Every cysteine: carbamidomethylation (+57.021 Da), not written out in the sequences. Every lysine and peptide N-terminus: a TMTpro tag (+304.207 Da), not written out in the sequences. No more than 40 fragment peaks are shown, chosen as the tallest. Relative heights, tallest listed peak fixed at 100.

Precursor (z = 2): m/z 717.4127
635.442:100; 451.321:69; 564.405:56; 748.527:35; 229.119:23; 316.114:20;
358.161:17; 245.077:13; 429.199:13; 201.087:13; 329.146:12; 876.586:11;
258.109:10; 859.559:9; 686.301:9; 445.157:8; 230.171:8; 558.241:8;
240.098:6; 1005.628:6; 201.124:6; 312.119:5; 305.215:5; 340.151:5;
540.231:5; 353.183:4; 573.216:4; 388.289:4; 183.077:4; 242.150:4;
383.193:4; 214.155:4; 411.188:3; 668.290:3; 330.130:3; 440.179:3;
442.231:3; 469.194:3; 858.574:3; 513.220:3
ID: DYDTALK
Reliability: 75%
Lower-ranked matches: anything else (25%)
Neutral mass: 1432.811 Da
Ion assignments: 305.215 intact tag | 451.321 y1 | 564.405 y2 | 635.442 y3

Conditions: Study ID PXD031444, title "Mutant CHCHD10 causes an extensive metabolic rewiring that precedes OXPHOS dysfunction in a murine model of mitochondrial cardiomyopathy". In terms of species, the sample is from Mus musculus. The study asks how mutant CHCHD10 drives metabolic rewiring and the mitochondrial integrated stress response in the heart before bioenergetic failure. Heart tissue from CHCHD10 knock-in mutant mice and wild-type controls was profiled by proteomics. Conditions of this sample: material: heart. Enzymatic digestion was performed using trypsin. Instrument: Orbitrap Fusion Lumos (fragmentation by HCD).